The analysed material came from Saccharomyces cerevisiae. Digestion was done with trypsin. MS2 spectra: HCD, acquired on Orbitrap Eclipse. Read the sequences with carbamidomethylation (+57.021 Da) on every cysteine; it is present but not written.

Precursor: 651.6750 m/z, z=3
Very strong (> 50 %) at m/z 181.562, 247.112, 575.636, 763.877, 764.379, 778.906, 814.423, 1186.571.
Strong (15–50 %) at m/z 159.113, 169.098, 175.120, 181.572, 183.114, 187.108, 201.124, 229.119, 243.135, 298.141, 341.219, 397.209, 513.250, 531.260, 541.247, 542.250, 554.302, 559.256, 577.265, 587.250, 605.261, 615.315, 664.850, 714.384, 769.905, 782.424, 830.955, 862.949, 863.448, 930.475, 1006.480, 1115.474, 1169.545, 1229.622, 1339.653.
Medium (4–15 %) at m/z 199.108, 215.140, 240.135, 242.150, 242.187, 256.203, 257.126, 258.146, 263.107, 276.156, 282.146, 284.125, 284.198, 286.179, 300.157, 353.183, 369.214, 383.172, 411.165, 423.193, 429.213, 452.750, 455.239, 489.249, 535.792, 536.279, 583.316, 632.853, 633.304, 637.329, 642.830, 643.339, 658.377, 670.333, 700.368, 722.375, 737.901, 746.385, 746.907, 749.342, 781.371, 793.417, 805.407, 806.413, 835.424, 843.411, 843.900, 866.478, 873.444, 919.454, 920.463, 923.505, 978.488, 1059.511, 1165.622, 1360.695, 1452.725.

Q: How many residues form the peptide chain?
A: 17 residues in total.

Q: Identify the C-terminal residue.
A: K, lysine.

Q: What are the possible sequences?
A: LDPAEVVK(+42.01)EHASVIM(+15.99)EK (high, 99%)

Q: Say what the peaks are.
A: 575.636 [y15³⁺], 778.906 [y13²⁺], 814.423 [y14²⁺], 664.850 [y11²⁺], 201.124 [a2], 714.384 [y12²⁺], 863.448 [y15²⁺ isotope], 298.141 [int. PAE], 397.209 [b4], 862.949 [y15²⁺], 229.119 [b2], 930.475 [y8], 615.315 [y10²⁺], 782.424 [y14-CH4SO²⁺], 830.955 [y15-CH4SO²⁺], 769.905 [y13-H2O²⁺], 1229.622 [y10], 1059.511 [y9], 353.183 [y6-NH3²⁺], 282.146 [int. AEV-H2O], 722.375 [y6], 300.157 [int. AEV], 583.316 [y10-CH4SO²⁺], 1165.622 [y10-CH4SO], 920.463 [y16²⁺], 793.417 [y7], 746.907 [y13-CH4SO²⁺], 632.853 [y11-CH4SO²⁺], 700.368 [b13-H2O²⁺], 369.214 [a4], 258.146 [y2-H2O], 536.279 [y4], 866.478 [y8-CH4SO], 423.193 [y3], 276.156 [y2], 284.125 [int. DPA], 658.377 [y6-CH4SO]